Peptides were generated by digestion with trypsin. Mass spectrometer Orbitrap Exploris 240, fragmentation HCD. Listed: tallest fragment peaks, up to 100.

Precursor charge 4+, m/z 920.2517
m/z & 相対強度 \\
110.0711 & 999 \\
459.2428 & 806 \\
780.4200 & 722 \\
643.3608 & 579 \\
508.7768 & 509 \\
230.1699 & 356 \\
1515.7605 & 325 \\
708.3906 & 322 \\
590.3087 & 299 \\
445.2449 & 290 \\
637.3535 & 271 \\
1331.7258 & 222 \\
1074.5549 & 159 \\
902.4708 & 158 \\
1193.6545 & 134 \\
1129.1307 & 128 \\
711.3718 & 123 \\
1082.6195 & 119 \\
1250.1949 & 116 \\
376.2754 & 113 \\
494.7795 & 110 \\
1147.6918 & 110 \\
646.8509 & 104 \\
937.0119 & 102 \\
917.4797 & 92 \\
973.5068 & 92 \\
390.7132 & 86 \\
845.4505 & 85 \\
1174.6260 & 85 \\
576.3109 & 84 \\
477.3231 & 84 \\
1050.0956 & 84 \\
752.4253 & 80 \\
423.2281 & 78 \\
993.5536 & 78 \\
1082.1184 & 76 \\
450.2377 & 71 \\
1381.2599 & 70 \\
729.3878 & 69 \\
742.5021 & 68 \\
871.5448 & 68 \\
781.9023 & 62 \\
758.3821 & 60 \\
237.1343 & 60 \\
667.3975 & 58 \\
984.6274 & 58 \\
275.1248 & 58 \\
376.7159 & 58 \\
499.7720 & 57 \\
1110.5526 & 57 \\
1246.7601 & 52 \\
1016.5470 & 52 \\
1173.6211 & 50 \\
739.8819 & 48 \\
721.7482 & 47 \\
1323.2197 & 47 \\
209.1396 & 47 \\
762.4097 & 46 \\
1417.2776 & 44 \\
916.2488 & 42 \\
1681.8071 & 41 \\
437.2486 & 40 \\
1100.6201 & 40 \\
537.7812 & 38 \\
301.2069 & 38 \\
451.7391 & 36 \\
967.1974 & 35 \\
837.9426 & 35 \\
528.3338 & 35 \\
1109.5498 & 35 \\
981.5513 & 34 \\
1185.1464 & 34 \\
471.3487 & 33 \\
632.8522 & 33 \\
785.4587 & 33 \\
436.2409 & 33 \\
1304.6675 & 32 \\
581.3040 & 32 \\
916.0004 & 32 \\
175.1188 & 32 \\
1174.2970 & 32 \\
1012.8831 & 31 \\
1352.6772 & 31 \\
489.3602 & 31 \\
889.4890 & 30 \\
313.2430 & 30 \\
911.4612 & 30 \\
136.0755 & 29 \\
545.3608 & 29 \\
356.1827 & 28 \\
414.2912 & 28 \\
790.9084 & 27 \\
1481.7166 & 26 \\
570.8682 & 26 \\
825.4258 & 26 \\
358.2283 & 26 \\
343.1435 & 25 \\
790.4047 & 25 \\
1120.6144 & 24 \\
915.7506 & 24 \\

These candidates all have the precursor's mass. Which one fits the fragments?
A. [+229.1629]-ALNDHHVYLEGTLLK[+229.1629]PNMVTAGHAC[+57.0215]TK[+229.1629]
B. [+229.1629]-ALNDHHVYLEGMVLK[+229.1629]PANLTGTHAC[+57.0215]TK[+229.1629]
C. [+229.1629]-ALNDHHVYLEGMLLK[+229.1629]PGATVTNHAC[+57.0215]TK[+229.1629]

Option A: [+229.1629]-ALNDHHVYLEGTLLK[+229.1629]PNMVTAGHAC[+57.0215]TK[+229.1629]. Ion matches (b and y): 42 for A, 27 for B and 27 for C.

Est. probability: 0.99
Peak annotations:
- y1, 376.2754
- y2, 477.3231
- y3, 637.3535
- y4, 708.3906
- y5, 845.4505
- y5++, 423.2281
- y6, 902.4708
- y6++, 451.7391
- y7, 973.5068
- y8, 1074.5549
- y8++, 537.7812
- y9, 1173.6211
- y10, 1304.6675
- y12, 1515.7605
- y12++, 758.3821
- y13++, 937.0119
- y14++, 993.5536
- y15++, 1050.0956
- y16++, 1100.6201
- y17++, 1129.1307
- y18++, 1193.6545
- y19++, 1250.1949
- y20++, 1331.7258
- y21++, 1381.2599
- b1, 301.2069
- b2, 414.2912
- b3, 528.3338
- b4, 643.3608
- b5, 780.4200
- b5++, 390.7132
- b6, 917.4797
- b6++, 459.2428
- b7, 1016.5470
- b7++, 508.7768
- b8++, 590.3087
- b9++, 646.8509
- b10++, 711.3718
- b11++, 739.8819
- b12++, 790.4047
- b15++, 1082.1184
- b15+++, 721.7482
- b22++, 1417.2776
- y17-NH3++, 1120.6144
- y18-NH3++, 1185.1464
- y20-NH3++, 1323.2197
- b5-H2O, 762.4097
- b6-H2O++, 450.2377
- b7-H2O++, 499.7720
- b8-H2O++, 581.3040
- b13-H2O++, 837.9426
- a5, 752.4253
- a6, 889.4890
- parent-H2O++++, 915.7506
- parent-NH3++++, 916.0004
- internal HV-CO, 209.1396
- internal HV, 237.1343
- internal HH, 275.1248
- internal PNM, 343.1435
- internal LK[+229.1629], 471.3487
- immonium H, 110.0711
- immonium Y, 136.0755
- intact tag, 230.1699
- b12++ M+1, 790.9084
- parent-NH3++++ M+1, 916.2488
- b15++ M+1, 1082.6195